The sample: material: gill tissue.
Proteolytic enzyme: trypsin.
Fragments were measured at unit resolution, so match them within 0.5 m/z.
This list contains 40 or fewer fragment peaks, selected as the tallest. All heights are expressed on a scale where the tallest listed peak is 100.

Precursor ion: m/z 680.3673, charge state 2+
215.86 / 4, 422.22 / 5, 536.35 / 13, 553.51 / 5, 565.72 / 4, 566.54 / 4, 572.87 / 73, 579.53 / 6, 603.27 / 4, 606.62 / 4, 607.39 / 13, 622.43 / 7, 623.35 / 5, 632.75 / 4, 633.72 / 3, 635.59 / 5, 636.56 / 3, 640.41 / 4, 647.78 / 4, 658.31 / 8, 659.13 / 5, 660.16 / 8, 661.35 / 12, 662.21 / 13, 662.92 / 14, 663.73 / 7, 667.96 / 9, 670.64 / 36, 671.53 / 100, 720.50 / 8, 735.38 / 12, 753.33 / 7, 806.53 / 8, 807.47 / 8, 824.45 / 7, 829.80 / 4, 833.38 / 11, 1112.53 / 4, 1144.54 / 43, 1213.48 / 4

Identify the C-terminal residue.
That is lysine (K).

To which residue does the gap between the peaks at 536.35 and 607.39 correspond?
Gap 71.04: alanine (A), residue mass 71.04.

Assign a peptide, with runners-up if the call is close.
NTPDVLIANFQK, 0.99

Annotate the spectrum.
y_3 (422.22) | y_4 (536.35) | y_10^2+ (572.87) | y_5 (607.39) | b_6-H2O (622.43) | b_6 (640.41) | prec-H2O^2+ (671.53) | y_6 (720.50) | b_7-H2O (735.38) | b_7 (753.33) | b_8-H2O (806.53) | b_8-NH3 (807.47) | b_8 (824.45) | y_7 (833.38) | y_10 (1144.54) | b_11 (1213.48)

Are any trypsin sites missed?
No missed sites.

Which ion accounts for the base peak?
m/z 671.53 is identified as prec-H2O^2+, representing the whole peptide after loss of water.

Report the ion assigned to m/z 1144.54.
The ion at m/z 1144.54 is y_10, corresponding to the last 10 residues (PDVLIANFQK), charge 1+.